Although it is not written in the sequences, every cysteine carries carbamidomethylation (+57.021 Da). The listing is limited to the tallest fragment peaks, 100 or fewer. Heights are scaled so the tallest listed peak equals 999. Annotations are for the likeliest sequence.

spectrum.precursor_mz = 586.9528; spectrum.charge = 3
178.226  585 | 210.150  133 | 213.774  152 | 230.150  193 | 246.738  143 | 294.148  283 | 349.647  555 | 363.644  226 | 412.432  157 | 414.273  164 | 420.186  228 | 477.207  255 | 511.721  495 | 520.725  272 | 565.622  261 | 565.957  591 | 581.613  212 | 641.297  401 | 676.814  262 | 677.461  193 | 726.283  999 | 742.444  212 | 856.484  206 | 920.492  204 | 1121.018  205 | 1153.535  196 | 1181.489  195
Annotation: {"294.148": "y2 +M[Oxidation]K", "920.492": "y8", "726.283": "b6", "363.644": "b6 2+", "420.186": "b7 2+ +L", "477.207": "b8 2+ +N", "520.725": "b9 2+ +S", "1153.535": "b10 +L", "641.297": "b11 2+ +Q", "676.814": "b12 2+ +A", "230.150": "y2-CH4SO", "414.273": "y4-CH4SO", "742.444": "y7-CH4SO", "511.721": "b9-H2O 2+", "565.622": "precursor-CH4SO 3+"}
Top hit: SDDRDHLNSLQALM[Oxidation]K
Probability correct: 0.99
Modified residues: oxidation on M14
Elemental formula: C71H119N23O27S
Calculated mass: 1757.8366 Da
Error: -0.0 ppm
Backbone bonds with an ion: 8 of 14
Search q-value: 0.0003

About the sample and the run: Proteolysis was carried out with trypsin. Instrument | Orbitrap Fusion Lumos.